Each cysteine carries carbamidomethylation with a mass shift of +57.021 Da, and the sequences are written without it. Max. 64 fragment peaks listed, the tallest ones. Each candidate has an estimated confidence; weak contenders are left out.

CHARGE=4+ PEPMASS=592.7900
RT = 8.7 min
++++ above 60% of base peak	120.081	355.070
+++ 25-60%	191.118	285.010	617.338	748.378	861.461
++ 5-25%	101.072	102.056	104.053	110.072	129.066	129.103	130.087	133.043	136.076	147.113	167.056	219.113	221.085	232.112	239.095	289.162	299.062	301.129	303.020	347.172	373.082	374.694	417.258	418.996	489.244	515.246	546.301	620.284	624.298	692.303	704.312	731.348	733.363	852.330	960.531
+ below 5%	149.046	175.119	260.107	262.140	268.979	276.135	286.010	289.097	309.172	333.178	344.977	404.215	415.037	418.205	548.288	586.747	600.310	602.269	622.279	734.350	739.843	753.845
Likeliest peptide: AFQYHSKEQQCVIMAENRK isolated at M+1, 90%
Formula: C101H159N31O31S2
Theoretical neutral mass: 2366.1260 Da
Bonds covered: 10 of 18
Precursor neutral mass: 2367.131 Da (M+1 peak)
What each peak is:
| m/z | ion |
|---|---|
| 101.072 | imm. Q |
| 102.056 | imm. E |
| 104.053 | imm. M |
| 110.072 | imm. H |
| 120.081 | imm. F |
| 129.103 | y1-H2O |
| 130.087 | y1-NH3 |
| 133.043 | imm. C(cam) |
| 136.076 | imm. Y |
| 147.113 | y1 |
| 191.118 | a2 |
| 219.113 | b2 |
| 232.112 | int CV-CO |
| 260.107 | int CV |
| 276.135 | int FQ |
| 289.097 | int QC |
| 301.129 | int YH |
| 309.172 | y5++ |
| 347.172 | b3 |
| 374.694 | y6++ |
| 417.258 | y3 |
| 546.301 | y4 |
| 600.310 | y5-NH3 |
| 617.338 | y5 |
| 624.298 | b10++ |
| 704.312 | b11++ |
| 731.348 | y6-NH3 |
| 748.378 | y6 |
| 753.845 | b12++ |
| 861.461 | y7 |
| 960.531 | y8 |

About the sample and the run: Species: Homo sapiens. The peptides come from proteins digested with trypsin. Fragmentation mode: HCD.